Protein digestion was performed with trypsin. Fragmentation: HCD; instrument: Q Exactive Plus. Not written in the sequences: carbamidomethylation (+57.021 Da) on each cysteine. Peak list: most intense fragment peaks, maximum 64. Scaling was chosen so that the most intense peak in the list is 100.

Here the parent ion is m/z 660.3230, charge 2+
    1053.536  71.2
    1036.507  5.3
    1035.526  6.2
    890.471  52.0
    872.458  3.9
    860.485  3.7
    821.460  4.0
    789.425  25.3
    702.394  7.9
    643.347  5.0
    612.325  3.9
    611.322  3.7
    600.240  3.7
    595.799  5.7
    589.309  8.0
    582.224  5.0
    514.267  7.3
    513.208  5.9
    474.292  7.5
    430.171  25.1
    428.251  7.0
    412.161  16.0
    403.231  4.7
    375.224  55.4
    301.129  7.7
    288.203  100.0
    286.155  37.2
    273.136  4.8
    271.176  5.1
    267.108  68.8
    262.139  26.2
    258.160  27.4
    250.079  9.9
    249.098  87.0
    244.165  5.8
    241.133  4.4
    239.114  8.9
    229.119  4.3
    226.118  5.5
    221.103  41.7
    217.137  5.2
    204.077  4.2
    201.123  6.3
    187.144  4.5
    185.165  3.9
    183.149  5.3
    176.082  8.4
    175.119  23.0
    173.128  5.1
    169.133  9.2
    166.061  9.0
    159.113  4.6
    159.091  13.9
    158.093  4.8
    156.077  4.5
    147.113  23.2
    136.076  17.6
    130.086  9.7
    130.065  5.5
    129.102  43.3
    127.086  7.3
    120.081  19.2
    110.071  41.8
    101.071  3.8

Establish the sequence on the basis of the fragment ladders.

Converting the precursor at m/z 660.3230 (2+) to neutral mass gives 1318.631 Da.

Here is the y series, read from the C-terminus and starting from water plus a proton (19.018):
y1 175.119: +156.101 = R
y2 288.203: +113.084 = L/I
y3 403.231: +115.028 = D
y4 589.309: +186.078 = W
y5 702.394: +113.085 = L/I
y6 789.425: +87.031 = S
y7 890.471: +101.046 = T
y8 1053.536: +163.065 = Y
Going from the last y ion to the whole peptide (MH+): 266.10 = a gap (could be E + H, in either order)

We read the b series from the N-terminus, starting from a proton (1.007):
b2 267.108: +266.101 = a gap (could be E + H, in either order)
b3 430.171: +163.063 = Y

Sequence with mass gaps: <gap 266.101>YTSLWDLR. L stands for leucine or isoleucine, which have the same mass.

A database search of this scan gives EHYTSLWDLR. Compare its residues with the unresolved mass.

266.101 = EH (calculated 266.102)
Whole peptide: calculated 1318.631 Da, measured 1318.631.

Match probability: 0.99
Annotated peaks:
immonium H 110.071
immonium Y 136.076
y_1-NH3 158.093
immonium W 159.091
int SL-CO 173.128
y_1 175.119
int SL 201.123
int DL 229.119
a_2 239.114
b_2-H2O 249.098
b_2 267.108
y_2-NH3 271.176
int HY-CO 273.136
y_2 288.203
int HY 301.129
y_3 403.231
b_3-H2O 412.161
b_3 430.171
b_4-H2O 513.208
y_4 589.309
y_9^2+ 595.799
b_5-H2O 600.240
y_5 702.394
y_6 789.425
y_7-H2O 872.458
y_7 890.471
y_8-H2O 1035.526
y_8-NH3 1036.507
y_8 1053.536